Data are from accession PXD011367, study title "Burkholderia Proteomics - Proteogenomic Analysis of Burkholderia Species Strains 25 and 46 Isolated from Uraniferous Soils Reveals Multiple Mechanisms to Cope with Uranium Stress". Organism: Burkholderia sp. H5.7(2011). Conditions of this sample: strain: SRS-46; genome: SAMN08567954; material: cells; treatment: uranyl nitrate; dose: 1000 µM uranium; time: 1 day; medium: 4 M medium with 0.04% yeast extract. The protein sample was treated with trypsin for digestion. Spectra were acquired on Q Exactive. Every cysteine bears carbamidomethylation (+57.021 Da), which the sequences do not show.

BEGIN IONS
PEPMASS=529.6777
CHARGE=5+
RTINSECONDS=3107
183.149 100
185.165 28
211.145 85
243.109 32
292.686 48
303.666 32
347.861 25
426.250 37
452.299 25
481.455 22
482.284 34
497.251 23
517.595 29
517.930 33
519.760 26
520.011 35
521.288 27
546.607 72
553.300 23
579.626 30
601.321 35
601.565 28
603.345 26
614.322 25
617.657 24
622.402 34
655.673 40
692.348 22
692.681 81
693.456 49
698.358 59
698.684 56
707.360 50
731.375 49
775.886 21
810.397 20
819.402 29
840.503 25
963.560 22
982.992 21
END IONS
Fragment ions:
mz,ion
243.109,b3+
292.686,y5++
347.861,y8+++
517.595,y12+++
517.930,y12+++ isotope
521.288,y8++
546.607,y13+++
553.300,int. PLVQD
579.626,y14+++
614.322,y10++
655.673,y16+++
698.358,y17+++
707.360,y11++
731.375,y18+++
775.886,y12++
810.397,y13-H2O++
819.402,y13++
982.992,y16++
Best match: AGNPLVQDIVSHWGEWRDGVPRR
How sure: 0.99
PTMs: none | Precursor mass error: +3.9 ppm | Intensity explained: 43% | Bond coverage: 11 of 22 | Precursor neutral mass: 2643.352 Da